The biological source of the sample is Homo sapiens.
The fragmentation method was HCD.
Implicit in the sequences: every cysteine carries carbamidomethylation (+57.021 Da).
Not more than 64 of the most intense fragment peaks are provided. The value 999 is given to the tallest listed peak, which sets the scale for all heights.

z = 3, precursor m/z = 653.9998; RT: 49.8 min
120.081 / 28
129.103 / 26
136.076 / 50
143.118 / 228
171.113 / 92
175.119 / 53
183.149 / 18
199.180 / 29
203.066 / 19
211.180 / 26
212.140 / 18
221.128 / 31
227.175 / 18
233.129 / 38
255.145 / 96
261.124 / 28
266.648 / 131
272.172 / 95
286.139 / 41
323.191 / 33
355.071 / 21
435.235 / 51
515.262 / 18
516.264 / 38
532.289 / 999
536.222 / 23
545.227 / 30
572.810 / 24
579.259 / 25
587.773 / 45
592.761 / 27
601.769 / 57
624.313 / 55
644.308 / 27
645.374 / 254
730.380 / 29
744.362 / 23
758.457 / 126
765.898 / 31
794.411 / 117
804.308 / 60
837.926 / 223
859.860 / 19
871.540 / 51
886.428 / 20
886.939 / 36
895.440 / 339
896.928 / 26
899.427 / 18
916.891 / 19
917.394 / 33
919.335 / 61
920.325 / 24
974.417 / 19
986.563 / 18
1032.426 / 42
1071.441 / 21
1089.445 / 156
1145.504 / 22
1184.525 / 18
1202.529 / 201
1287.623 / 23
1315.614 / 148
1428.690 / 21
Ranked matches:
1. GLDSGASRDDDLLLPYPR - 0.99
Calculated monoisotopic mass: 1958.9698 Da; Error: +4.0 ppm; Matched intensity: 84%; Bond coverage: 14 of 17; Protein match: N-acetylglucosamine-1-phosphodiester alpha-N-acetylglucosaminidase (NAGPA, Q9UK23); Organism: Homo sapiens
Explained peaks: 532.289 y4 | 895.440 y16++ | 645.374 y5 | 143.118 a2 | 837.926 y15++ | 1202.529 b12 | 1089.445 b11 | 1315.614 b13 | 266.648 y4++ | 758.457 y6 | 794.411 y14++ | 255.145 y2-NH3 | 272.172 y2 | 171.113 b2 | 601.769 b12++ | 175.119 y1 | 871.540 y7 | 435.235 y3 | 136.076 imm. Y | 286.139 b3 | 233.129 int. PY-CO | 323.191 y5++ | 765.898 y13++ | 545.227 b11++ | 199.180 int. LL-CO | 730.380 y12++ | 261.124 int. PY | 592.761 b12-H2O++ | 1287.623 a13 | 744.362 b8 | 536.222 b11-H2O++ | 1071.441 b11-H2O | 1428.690 b14 | 886.428 y16-H2O++ | 974.417 b10 | 203.066 int. DS | 515.262 y4-NH3 | 986.563 y8 | 227.175 int. LL | 1184.525 b12-H2O